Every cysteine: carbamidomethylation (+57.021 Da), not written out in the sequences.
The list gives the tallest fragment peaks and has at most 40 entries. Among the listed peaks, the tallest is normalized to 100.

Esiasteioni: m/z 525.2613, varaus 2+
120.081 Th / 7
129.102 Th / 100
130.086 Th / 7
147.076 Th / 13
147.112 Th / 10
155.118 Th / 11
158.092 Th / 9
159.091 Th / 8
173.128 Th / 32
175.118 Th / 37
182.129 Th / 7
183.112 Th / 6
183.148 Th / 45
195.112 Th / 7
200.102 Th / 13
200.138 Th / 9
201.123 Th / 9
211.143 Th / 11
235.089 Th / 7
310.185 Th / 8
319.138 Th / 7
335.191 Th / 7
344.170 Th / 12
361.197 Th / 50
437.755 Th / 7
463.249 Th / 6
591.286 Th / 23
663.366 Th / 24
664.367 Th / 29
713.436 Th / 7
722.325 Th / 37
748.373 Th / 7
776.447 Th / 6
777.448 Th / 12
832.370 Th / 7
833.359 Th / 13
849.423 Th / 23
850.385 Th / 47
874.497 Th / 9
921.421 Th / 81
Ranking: {"KAQMTEWR": "99%"}
PTMs: none | Molecular formula: C45H72N14O13S | Precursor mass error: -4.1 ppm | Matched intensity: 48% | Bonds covered: 6 of 7 | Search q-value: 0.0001 | Source protein: Cytoskeleton-associated protein 2 (Ckap2, Q3V1H1) | Protein positions: 357-364 | Neutral mass: 1048.508 Da
Peak identities: y1-NH3 = 158.09; Imm-W = 159.09; y1 = 175.12; b2-H2O = 182.13; b2-NH3 = 183.11; internal AQ = 200.10; b2 = 200.14; b3-H2O = 310.19; y2-NH3 = 344.17; y2 = 361.20; y4 = 591.29; y5 = 722.33; y6-H2O = 832.37; y6-NH3 = 833.36; y6 = 850.39; y7 = 921.42

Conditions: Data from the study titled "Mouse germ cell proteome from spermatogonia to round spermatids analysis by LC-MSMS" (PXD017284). The sample was sourced from Mus musculus. Experimental condition: material: male germ cells; fraction: fraction 3. The protease here was trypsin. The measurements used Q Exactive HF as the mass spectrometer and HCD for fragmentation.